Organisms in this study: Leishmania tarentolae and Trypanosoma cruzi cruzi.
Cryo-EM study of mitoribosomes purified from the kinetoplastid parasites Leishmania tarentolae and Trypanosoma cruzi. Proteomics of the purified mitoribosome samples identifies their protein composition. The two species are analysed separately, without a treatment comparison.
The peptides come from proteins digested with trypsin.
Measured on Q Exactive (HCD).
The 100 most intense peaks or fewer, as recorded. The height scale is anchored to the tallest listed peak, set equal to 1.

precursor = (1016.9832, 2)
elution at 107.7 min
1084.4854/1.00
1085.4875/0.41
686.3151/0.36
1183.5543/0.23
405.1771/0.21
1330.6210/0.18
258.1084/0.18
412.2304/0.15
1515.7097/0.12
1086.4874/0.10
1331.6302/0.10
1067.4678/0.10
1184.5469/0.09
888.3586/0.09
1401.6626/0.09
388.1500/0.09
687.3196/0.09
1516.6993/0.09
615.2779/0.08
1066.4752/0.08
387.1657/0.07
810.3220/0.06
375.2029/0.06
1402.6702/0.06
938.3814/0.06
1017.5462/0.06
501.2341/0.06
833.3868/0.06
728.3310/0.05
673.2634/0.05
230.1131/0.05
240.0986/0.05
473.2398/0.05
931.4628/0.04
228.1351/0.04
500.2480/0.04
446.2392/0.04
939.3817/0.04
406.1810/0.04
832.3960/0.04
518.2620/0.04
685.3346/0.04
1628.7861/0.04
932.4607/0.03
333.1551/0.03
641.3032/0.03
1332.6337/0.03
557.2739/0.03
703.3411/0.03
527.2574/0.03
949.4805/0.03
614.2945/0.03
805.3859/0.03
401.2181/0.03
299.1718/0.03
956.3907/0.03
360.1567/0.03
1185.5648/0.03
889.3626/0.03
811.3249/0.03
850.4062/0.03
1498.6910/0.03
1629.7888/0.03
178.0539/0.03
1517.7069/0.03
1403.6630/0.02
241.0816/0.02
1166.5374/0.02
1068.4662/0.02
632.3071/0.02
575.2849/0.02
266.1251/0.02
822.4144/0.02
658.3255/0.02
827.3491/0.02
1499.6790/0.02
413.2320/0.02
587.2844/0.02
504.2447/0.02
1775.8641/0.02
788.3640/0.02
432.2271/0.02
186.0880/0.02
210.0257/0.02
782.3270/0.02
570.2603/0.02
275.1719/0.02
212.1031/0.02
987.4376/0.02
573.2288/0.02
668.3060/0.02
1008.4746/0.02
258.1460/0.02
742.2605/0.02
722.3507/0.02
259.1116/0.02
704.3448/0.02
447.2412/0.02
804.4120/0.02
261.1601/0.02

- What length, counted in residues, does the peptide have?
  Length: 17 residues.

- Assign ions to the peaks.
  275.1719 y2, 412.2304 y3, 527.2574 y4, 641.3032 y5, 728.3310 y6, 888.3586 y7, 987.4376 y8, 1084.4854 y9, 1183.5543 y10, 1330.6210 y11, 1401.6626 y12, 1515.7097 y13, 1628.7861 y14, 1775.8641 y15, 258.1084 b2, 405.1771 b3, 518.2620 b4, 632.3071 b5, 703.3411 b6, 850.4062 b7, 949.4805 b8, 258.1460 y2-NH3, 1066.4752 y9-H2O, 1067.4678 y9-NH3, 1166.5374 y10-NH3, 240.0986 b2-H2O, 241.0816 b2-NH3, 387.1657 b3-H2O, 388.1500 b3-NH3, 500.2480 b4-H2O, 501.2341 b4-NH3, 614.2945 b5-H2O, 615.2779 b5-NH3, 685.3346 b6-H2O, 686.3151 b6-NH3, 832.3960 b7-H2O, 833.3868 b7-NH3, 931.4628 b8-H2O, 230.1131 a2, 822.4144 a7, 186.0880 int. NA, 228.1351 int. LN, 261.1601 int. FL, 266.1251 int. HQ, 299.1718 int. LNA, 333.1551 int. NAF, 375.2029 int. FLN, 432.2271 int. NAFV, 446.2392 int. FLNA, 504.2447 int. EFLN, 673.2634 int. PVC[Carbamidomethyl]SND, 259.1116 b2 iso1, 406.1810 b3 iso1, 413.2320 y3 iso1, 447.2412 int. FLNA iso1, 687.3196 b6-NH3 iso1, 704.3448 b6 iso1, 889.3626 y7 iso1, 932.4607 b8-H2O iso1, 1068.4662 y9-NH3 iso1, 1085.4875 y9 iso1, 1086.4874 y9 iso2, 1331.6302 y11 iso1, 1332.6337 y11 iso2, 1402.6702 y12 iso1, 1403.6630 y12 iso2, 1629.7888 y14 iso1

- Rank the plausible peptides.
  QEFLNAFVPVC[Carbamidomethyl]SNDHQK (high, 99%)

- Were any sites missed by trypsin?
  No missed sites.